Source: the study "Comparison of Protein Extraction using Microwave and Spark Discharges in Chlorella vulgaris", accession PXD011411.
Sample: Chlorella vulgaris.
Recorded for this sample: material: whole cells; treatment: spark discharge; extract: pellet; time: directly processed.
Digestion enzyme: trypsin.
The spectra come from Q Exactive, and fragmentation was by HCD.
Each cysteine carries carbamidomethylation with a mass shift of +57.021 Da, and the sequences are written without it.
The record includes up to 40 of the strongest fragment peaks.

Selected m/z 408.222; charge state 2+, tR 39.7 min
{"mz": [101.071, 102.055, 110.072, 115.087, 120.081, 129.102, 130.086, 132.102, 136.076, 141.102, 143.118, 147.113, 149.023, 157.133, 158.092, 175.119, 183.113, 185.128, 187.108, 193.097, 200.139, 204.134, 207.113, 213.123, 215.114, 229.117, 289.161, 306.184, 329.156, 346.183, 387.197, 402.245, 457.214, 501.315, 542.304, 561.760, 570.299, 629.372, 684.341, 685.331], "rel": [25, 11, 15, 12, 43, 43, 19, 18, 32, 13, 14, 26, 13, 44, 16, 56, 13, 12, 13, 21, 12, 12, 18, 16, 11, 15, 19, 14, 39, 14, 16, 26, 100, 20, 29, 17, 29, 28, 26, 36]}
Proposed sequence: RGDQLNI (85%)
Elemental formula: C33H58N12O12
Intensity explained: 29%
Cleavages seen: 4 of 6
Organism: Chlorella vulgaris
Peak identities: y1 (132.10), b3 (329.16), b4 (457.21), b5 (570.30), b6 (684.34), y2-NH3 (229.12), a5 (542.30), imm. Q (101.07)